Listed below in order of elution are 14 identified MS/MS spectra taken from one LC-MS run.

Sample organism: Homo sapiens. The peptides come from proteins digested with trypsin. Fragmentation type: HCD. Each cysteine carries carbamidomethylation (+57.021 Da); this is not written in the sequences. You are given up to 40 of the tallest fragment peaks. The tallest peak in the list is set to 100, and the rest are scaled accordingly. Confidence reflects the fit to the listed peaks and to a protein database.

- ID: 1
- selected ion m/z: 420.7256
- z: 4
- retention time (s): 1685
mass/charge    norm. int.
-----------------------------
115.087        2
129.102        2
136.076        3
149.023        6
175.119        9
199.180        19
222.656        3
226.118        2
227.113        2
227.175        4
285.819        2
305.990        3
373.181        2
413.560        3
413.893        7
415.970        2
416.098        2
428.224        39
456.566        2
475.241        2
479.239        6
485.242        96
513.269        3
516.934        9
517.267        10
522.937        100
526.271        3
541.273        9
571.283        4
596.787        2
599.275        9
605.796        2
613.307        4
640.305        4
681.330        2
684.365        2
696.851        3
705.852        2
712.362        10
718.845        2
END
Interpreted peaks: y1 (175.119); a2 (199.180); internal PQ (226.118); b2 (227.175); y7+++ (285.819); internal SRE (373.181); y7++ (428.224); y12+++ (485.242); b9-NH3++ (517.267); y13+++ (522.937); y4-NH3 (526.271); y9++ (541.273); y10-H2O++ (596.787); y10++ (605.796); y5-NH3 (613.307); internal PQSPRD (681.330); y12-NH3++ (718.845)
Proposed sequence: ILSREPEPQSPRDR
Reliability: 0.90
Modifications: none
Bonds covered: 6 of 13
Protein: Protein TESPA1 (TESPA1, A2RU30)
Observed mass: 1678.873 Da

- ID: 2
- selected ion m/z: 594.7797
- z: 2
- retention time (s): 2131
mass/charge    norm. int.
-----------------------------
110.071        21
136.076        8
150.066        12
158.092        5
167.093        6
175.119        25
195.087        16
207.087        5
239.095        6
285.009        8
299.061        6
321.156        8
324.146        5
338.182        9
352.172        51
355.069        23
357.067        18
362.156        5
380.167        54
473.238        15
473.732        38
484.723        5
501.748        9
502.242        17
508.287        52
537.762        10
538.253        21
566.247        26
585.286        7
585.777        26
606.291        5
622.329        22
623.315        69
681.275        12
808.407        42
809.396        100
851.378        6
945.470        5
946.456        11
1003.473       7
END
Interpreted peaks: imm(H) (110.071); imm(Y) (136.076); a3 (158.092); internal GH-CO (167.093); y1 (175.119); internal GH (195.087); y2-NH3 (321.156); internal HW (324.146); y2 (338.182); a5 (352.172); b5-H2O (362.156); b5 (380.167); y7++ (473.732); y8++ (502.242); y4 (508.287); y9++ (537.762); a6 (538.253); b6 (566.247); precursor-H2O++ (585.777); y5-NH3 (606.291); y5 (623.315); b7 (681.275); y6 (809.396); b9 (851.378); y7 (946.456); y8 (1003.473)
Proposed sequence: GGAGHWN[+0.9840]GLYR
Reliability: 0.99
Modifications: deamidation on N7
Bonds covered: 8 of 10
Protein: Inositol 1,4,5-trisphosphate-gated calcium channel ITPR3 (ITPR3, Q14573)
Observed mass: 1187.545 Da

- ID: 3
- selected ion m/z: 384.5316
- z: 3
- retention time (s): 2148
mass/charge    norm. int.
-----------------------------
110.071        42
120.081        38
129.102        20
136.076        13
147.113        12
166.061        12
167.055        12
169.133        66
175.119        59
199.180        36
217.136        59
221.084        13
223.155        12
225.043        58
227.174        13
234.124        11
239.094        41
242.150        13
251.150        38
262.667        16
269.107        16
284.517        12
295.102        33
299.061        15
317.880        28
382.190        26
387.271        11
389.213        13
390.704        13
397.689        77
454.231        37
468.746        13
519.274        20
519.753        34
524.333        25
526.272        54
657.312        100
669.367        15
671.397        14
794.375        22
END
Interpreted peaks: imm(H) (110.071); y1 (175.119); a2 (217.136); internal LH-CO (223.155); internal LH (251.150); internal HM (269.107); b6++ (382.190); y3 (389.213); y6++ (397.689); y7++ (454.231); y8++ (519.753); y4 (526.272); y5 (657.312); y6 (794.375)
Proposed sequence: LMLHMHVDR
Reliability: 0.99
Modifications: none
Bonds covered: 7 of 8
Observed mass: 1150.573 Da

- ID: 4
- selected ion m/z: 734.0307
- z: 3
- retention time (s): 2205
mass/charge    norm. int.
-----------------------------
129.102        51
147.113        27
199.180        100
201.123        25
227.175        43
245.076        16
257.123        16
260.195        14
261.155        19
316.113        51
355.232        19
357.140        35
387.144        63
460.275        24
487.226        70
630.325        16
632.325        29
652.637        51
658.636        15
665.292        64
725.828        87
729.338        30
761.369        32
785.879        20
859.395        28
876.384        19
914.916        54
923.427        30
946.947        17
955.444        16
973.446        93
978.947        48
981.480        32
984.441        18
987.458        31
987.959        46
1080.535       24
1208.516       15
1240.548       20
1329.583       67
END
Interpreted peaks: y1-H2O (129.102); y1 (147.113); a2 (199.180); b2 (227.175); internal DE (245.076); internal QQ (257.123); y2 (260.195); internal DEA (316.113); b3 (355.232); internal PGSD (357.140); y4 (460.275); y9++ (487.226); b5 (630.325); y6 (632.325); y18+++ (658.636); y13++ (665.292); y14++ (729.338); y7 (761.369); y15++ (785.879); y16++ (859.395); y8 (876.384); y17-NH3++ (914.916); y17++ (923.427); y9-H2O (955.444); y9 (973.446); y18-NH3++ (978.947); y18++ (987.458); y18++ 13C (987.959); y13 (1329.583)
Proposed sequence: LLQQM[+15.9949]LKPGSDPDEGDEALK
Reliability: 0.99
Modifications: oxidation on M5
Bonds covered: 13 of 19
Protein: Inositol 1,4,5-trisphosphate-gated calcium channel ITPR2 (ITPR2, Q14571)
Observed mass: 2199.070 Da

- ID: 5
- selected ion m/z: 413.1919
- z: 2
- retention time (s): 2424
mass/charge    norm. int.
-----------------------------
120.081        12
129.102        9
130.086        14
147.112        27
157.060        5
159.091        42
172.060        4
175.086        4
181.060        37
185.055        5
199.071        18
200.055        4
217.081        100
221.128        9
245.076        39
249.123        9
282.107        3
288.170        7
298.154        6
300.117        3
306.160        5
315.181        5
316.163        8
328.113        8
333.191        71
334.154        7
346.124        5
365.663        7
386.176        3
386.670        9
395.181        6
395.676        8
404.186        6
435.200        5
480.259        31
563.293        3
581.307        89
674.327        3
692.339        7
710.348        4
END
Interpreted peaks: imm(F) (120.081); y1-H2O (129.102); y1-NH3 (130.086); y1 (147.112); imm(W) (159.091); a2 (217.081); internal TF-CO (221.128); b2 (245.076); internal TF (249.123); internal FW-CO (306.160); y2-H2O (315.181); y2-NH3 (316.163); b3-H2O (328.113); y2 (333.191); internal FW (334.154); b3 (346.124); precursor-H2O++ (404.186); internal TFW (435.200); y3 (480.259); y4-H2O (563.293); y4 (581.307); y5-H2O (692.339); y5 (710.348)
Proposed sequence: DETFWK
Reliability: 0.99
Modifications: none
Bonds covered: 5 of 5
Observed mass: 824.369 Da

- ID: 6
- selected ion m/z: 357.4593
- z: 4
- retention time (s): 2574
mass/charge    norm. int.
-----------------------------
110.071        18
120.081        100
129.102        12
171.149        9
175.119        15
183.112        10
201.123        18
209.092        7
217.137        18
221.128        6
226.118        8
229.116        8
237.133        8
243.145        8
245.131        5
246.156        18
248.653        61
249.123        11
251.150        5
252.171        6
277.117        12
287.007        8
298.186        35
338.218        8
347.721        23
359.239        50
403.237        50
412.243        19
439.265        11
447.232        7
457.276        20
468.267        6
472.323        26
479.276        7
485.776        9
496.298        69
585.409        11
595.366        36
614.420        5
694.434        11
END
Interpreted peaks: imm(H) (110.071); imm(F) (120.081); y1 (175.119); internal EV-CO (201.123); internal TF-CO (221.128); b2-NH3 (226.118); internal EV (229.116); internal VH (237.133); b2 (243.145); y2 (246.156); y4++ (248.653); internal TF (249.123); internal HL (251.150); internal FE (277.117); y5++ (298.186); b3-H2O (338.218); y6++ (347.721); y3 (359.239); y7-H2O++ (403.237); y7++ (412.243); b4-H2O (439.265); b4 (457.276); y4-NH3 (479.276); y8++ (485.776); y4 (496.298); y5 (595.366); y6 (694.434)
Proposed sequence: NKLTFEVVHLAR
Reliability: 0.99
Modifications: none
Bonds covered: 9 of 11
Protein: Inositol 1,4,5-trisphosphate-gated calcium channel ITPR2 (ITPR2, Q14571)
Observed mass: 1425.808 Da

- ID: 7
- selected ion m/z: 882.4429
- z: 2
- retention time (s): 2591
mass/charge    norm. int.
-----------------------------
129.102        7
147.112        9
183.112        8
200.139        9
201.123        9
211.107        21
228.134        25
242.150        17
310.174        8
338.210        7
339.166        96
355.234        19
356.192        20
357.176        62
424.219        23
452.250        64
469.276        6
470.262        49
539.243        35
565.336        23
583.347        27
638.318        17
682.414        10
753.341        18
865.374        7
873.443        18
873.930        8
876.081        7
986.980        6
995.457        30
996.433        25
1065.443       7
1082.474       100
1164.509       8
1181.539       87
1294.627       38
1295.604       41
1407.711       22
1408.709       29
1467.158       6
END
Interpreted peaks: y1-H2O (129.102); y1 (147.112); internal VQ-CO (200.139); a2 (201.123); b2-H2O (211.107); internal VQ (228.134); internal QL (242.150); y2 (310.174); b3-H2O (339.166); internal QLL (355.234); b3 (357.176); y3 (424.219); b4-H2O (452.250); b4 (470.262); y4 (539.243); b5-H2O (565.336); b5 (583.347); y5 (638.318); b6 (682.414); y6 (753.341); precursor-H2O++ (873.443); precursor-NH3++ (873.930); y8 (995.457); y9-NH3 (1065.443); y9 (1082.474); y10-NH3 (1164.509); y10 (1181.539); y11 (1294.627); y12 (1407.711); y12 13C (1408.709)
Proposed sequence: Q[+0.9840]VQLLVSNQDVDNYK
Reliability: 0.85
Next best: QVQ[+0.9840]LLVSNQDVDNYK (0.15)
Too few site-determining ions to place the modification firmly.
Modifications: deamidation on Q1
Bonds covered: 11 of 14
Protein: Inositol 1,4,5-trisphosphate-gated calcium channel ITPR2 (ITPR2, Q14571)
Observed mass: 1762.871 Da

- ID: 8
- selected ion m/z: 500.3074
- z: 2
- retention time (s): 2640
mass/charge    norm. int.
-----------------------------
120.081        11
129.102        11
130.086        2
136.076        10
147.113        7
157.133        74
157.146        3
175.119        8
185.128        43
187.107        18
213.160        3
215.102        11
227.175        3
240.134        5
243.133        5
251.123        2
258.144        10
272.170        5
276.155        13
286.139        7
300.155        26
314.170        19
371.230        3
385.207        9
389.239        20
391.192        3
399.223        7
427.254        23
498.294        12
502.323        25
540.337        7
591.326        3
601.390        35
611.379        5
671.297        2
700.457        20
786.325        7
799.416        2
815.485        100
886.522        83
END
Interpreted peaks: y1-H2O (129.102); y1-NH3 (130.086); y1 (147.113); a2 (157.133); b2 (185.128); internal DV-CO (187.107); internal VL (213.160); internal DV (215.102); internal LL (227.175); internal LQ[+0.9840] (243.133); y2-H2O (258.144); y2 (276.155); internal ADV (286.139); b3 (300.155); internal DVV (314.170); y3-H2O (371.230); internal ADVV (385.207); y3 (389.239); b4 (399.223); internal DVVL (427.254); b5 (498.294); y4 (502.323); y5 (601.390); b6 (611.379); y6 (700.457); y7 (815.485); y8 (886.522)
Proposed sequence: IADVVLLQ[+0.9840]K
Reliability: 0.99
Modifications: deamidation on Q8
Bonds covered: 8 of 8
Protein: Inositol 1,4,5-trisphosphate-gated calcium channel ITPR3 (ITPR3, Q14573)
Observed mass: 998.600 Da

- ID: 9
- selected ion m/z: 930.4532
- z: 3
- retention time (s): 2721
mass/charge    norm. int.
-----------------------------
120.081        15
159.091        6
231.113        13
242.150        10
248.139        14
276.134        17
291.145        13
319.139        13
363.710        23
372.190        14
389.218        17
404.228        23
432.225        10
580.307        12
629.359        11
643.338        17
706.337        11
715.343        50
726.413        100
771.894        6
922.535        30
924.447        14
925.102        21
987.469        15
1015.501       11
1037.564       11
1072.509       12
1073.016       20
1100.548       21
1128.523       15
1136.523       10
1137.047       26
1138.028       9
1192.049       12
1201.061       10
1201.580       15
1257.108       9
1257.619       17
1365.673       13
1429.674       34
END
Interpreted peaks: imm(F) (120.081); internal LQ (242.150); a2 (248.139); b2 (276.134); y7++ (363.710); b3-NH3 (372.190); b3 (389.218); internal PPAEGK (580.307); y6 (629.359); y7 (726.413); y9 (922.535); precursor-NH3+++ (924.447); y10 (1037.564); y20++ (1072.509); y20++ 13C (1073.016); y22-NH3++ (1192.049); y23++ (1257.108); y23++ 13C (1257.619)
Proposed sequence: QFLQQDSDLGQFSQEDPVPPAEGKK as its M+1 isotope
Reliability: 0.90
Modifications: none
Bonds covered: 7 of 24
Protein: Protein TESPA1 (TESPA1, A2RU30)
Observed mass: 2788.338 Da (M+1 peak)

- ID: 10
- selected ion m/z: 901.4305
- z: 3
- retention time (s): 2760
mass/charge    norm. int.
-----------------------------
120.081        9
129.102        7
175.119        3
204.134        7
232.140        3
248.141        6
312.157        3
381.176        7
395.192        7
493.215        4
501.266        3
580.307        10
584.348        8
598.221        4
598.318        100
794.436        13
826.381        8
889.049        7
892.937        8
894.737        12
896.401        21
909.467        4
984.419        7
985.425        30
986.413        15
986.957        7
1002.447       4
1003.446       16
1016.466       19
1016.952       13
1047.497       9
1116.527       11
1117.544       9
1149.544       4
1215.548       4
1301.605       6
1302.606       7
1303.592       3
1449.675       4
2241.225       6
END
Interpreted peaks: imm(F) (120.081); y1-H2O (129.102); y2 (204.134); internal DPV (312.157); internal PPAE (395.192); y5 (501.266); y6-H2O (580.307); y6 (598.318); y8 (794.436); y9 (909.467); b8-H2O (986.413); y11-NH3 (1149.544)
Proposed sequence: [+42.0106]-QFLQQDSDLGQFSQEDPVPPAEGK
Reliability: 0.90
Modifications: acetylation on the N-terminus
Bonds covered: 5 of 23
Protein: Protein TESPA1 (TESPA1, A2RU30)
Observed mass: 2701.270 Da

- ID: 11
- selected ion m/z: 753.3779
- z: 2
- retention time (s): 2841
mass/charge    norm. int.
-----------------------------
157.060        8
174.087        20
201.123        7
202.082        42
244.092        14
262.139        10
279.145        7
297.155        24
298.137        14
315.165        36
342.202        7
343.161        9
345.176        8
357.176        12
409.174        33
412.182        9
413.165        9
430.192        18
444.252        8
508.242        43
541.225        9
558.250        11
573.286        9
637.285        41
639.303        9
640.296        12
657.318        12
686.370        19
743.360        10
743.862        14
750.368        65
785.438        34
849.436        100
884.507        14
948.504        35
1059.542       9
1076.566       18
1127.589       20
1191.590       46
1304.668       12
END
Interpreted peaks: a2 (174.087); internal SL (201.123); b2 (202.082); internal DQ (244.092); y2 (262.139); b3-H2O (297.155); b3-NH3 (298.137); b3 (315.165); internal VLE (342.202); internal DQV (343.161); y3-CH4SO (345.176); internal LDQ (357.176); y3 (409.174); b4-H2O (412.182); b4-NH3 (413.165); b4 (430.192); y4 (508.242); b5-NH3 (541.225); b5 (558.250); y5-CH4SO (573.286); y5 (637.285); b6-H2O (639.303); b6-NH3 (640.296); b6 (657.318); y6-CH4SO (686.370); y6 (750.368); y7-CH4SO (785.438); y7 (849.436); y8-CH4SO (884.507); y8 (948.504); y9-NH3 (1059.542); y9 (1076.566); y10-CH4SO (1127.589); y10 (1191.590); y11 (1304.668)
Proposed sequence: NSLDQVVLEVM[+15.9949]DK
Reliability: 0.99
Modifications: oxidation on M11
Bonds covered: 10 of 12
Protein: Protein TESPA1 (TESPA1, A2RU30)
Observed mass: 1504.741 Da

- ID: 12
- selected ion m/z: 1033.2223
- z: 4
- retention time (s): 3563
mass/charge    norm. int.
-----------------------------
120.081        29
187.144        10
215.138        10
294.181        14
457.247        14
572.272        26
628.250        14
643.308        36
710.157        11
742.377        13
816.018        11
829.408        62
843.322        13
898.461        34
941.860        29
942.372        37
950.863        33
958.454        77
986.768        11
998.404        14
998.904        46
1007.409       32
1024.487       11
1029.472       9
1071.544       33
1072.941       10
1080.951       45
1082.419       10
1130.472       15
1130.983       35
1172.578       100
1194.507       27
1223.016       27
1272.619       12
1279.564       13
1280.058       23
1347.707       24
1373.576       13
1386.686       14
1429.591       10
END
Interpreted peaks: imm(F) (120.081); internal TI-CO (187.144); internal TI (215.138); y2 (294.181); y3 (457.247); y4 (572.272); b11++ (628.250); y5 (643.308); y6 (742.377); y7 (829.408); b15++ (843.322); b17-H2O++ (941.860); b17++ (950.863); y8 (958.454); b18-H2O++ (998.404); b18-NH3++ (998.904); b18++ (1007.409); y9 (1071.544); b19++ (1080.951); b20++ (1130.472); b20++ 13C (1130.983); y10 (1172.578); b21++ (1194.507); b22++ (1223.016); b23++ (1279.564); b23++ 13C (1280.058)
Proposed sequence: DQGSRHDSEQDNSDNNTIFVQGLGENVTIESVADYFK as its M+1 isotope
Reliability: 0.85
Next best: another sequence or form (0.15)
Modifications: none
Bonds covered: 18 of 36
Protein: RNA-binding protein FUS (FUS, P35637)
Observed mass: 4128.860 Da (M+1 peak)

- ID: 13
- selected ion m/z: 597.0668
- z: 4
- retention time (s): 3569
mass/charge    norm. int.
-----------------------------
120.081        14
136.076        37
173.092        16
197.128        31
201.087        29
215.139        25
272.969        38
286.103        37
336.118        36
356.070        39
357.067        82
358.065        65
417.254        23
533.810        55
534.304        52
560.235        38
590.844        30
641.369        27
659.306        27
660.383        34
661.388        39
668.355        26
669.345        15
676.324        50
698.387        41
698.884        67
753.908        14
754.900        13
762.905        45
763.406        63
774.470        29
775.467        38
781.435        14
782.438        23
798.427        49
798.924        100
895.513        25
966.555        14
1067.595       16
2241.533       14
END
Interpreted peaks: imm(Y) (136.076); internal TA (173.092); internal TI-H2O (197.128); internal AE (201.087); internal TI (215.139); internal GYD (336.118); y3 (417.254); y9++ (534.304); b5-NH3 (560.235); y10++ (590.844); y11++ (641.369); b6-NH3 (659.306); y5 (669.345); y12++ (698.884); y13-NH3++ (754.900); y13++ (763.406); y6 (782.438); y14++ (798.924); y7 (895.513); y8 (966.555); y9 (1067.595)
Proposed sequence: QIGYDVLAEDTITALLHN[+0.9840]NRK
Reliability: 0.90
Next best: QIGYDVLAEDTITALLHNN[+0.9840]RK (0.05)
Too few site-determining ions to place the modification firmly.
Modifications: deamidation on N18
Bonds covered: 11 of 20
Protein: Inositol 1,4,5-trisphosphate-gated calcium channel ITPR1 (ITPR1, Q14643)
Observed mass: 2384.238 Da

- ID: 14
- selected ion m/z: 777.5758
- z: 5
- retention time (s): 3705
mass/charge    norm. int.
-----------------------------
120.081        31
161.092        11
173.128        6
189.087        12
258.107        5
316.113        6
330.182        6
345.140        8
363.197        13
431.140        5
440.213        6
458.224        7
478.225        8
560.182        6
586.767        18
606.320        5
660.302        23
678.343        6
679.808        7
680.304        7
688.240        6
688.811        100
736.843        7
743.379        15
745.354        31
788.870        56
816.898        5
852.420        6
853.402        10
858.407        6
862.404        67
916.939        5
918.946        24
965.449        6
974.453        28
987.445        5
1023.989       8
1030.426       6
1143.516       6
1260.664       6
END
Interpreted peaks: imm(F) (120.081); a2 (161.092); b2 (189.087); b3-H2O (258.107); internal EDA (316.113); b4-H2O (345.140); y3 (363.197); internal DAED (431.140); b5-H2O (458.224); y4 (478.225); y10++ (586.767); y5 (606.320); y11++ (660.302); y12-H2O++ (679.808); y12-NH3++ (680.304); y12++ (688.811); y13-NH3++ (736.843); y6 (743.379); y13++ (745.354); y14++ (788.870); b15++ (816.898); b16++ (852.420); y15-H2O++ (853.402); y7 (858.407); y15++ (862.404); b17++ (916.939); y16++ (918.946); b18-H2O++ (965.449); b18++ (974.453); y8 (987.445); b19++ (1023.989); b12 (1260.664)
Proposed sequence: TSSSISEILDKVQEDAEDVLFSLGFGQEDHKDTSR as its M+1 isotope
Reliability: 0.90
Modifications: none
Bonds covered: 19 of 34
Protein: Protein TESPA1 (TESPA1, A2RU30)
Observed mass: 3882.843 Da (M+1 peak)